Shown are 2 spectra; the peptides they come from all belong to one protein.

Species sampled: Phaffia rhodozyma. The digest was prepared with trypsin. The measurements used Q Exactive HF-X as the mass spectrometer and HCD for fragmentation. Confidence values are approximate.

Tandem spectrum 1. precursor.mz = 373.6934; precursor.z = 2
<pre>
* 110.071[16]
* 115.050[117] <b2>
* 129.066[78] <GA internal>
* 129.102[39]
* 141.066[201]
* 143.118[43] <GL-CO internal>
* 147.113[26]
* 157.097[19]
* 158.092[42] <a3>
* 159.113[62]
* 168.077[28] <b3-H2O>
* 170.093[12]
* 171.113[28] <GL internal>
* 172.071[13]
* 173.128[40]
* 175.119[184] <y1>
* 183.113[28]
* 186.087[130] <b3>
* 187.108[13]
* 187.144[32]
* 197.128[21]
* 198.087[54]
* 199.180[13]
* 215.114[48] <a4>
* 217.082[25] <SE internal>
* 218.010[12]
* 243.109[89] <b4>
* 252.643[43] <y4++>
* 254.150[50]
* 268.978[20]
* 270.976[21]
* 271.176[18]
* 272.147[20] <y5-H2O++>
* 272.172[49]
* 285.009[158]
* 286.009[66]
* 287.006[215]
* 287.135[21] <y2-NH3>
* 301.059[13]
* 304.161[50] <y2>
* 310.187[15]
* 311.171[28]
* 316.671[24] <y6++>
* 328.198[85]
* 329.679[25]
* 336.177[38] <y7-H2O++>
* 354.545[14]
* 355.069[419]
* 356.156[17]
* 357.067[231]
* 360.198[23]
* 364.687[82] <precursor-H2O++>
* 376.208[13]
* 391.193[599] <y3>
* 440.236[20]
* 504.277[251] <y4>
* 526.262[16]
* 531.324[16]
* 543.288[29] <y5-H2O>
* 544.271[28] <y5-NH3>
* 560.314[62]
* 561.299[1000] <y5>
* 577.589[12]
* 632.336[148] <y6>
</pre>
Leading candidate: GGAGLSER
Chance of being right: 99%

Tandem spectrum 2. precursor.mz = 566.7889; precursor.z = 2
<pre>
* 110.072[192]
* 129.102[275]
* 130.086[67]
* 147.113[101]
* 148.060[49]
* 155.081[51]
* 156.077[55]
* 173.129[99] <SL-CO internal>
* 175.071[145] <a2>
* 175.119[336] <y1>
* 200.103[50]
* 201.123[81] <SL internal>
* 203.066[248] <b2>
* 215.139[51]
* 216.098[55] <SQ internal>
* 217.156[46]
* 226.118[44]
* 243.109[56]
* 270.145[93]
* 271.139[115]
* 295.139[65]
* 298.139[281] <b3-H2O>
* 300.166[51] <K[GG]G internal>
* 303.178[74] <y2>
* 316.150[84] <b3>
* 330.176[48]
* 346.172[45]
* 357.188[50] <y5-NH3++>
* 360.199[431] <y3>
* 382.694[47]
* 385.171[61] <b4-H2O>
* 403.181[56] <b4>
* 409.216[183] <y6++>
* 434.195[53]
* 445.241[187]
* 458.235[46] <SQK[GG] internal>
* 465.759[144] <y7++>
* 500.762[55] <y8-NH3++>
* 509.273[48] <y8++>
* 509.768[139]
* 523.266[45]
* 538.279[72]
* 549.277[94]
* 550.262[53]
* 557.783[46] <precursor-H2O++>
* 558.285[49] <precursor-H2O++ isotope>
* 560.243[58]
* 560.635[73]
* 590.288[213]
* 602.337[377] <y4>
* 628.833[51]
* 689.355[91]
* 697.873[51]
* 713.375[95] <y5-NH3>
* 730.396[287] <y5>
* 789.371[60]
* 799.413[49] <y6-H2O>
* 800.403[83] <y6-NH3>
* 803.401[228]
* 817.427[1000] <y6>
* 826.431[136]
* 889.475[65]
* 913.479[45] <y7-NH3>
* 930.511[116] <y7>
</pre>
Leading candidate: DSLSQK[GG]GQR
Chance of being right: 99%

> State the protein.
Heterokaryon incompatibility Het-C (A0A0F7STF7).

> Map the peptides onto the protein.
DSLSQKGQR (350-358), GGAGLSER (361-368).

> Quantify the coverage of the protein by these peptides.
A total of 17 of 995 residues (2%).